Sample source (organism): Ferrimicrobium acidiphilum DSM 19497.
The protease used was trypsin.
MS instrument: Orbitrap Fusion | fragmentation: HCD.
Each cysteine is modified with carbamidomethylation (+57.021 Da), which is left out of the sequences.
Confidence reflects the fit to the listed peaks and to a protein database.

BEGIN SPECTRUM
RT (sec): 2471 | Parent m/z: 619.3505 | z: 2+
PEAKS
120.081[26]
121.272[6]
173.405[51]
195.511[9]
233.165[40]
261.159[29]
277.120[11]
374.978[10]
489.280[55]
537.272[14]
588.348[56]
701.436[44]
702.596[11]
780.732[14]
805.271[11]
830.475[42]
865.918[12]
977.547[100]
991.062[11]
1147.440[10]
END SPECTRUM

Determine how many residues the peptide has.
11 amino acid residues.

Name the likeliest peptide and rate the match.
{"LFFELVGASVR": "99%"}

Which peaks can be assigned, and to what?
489.280 is y5 | 588.348 is y6 | 701.436 is y7 | 830.475 is y8 | 977.547 is y9 | 261.159 is b2 | 537.272 is b4 | 233.165 is a2 | 277.120 is internal FE | 120.081 is immonium F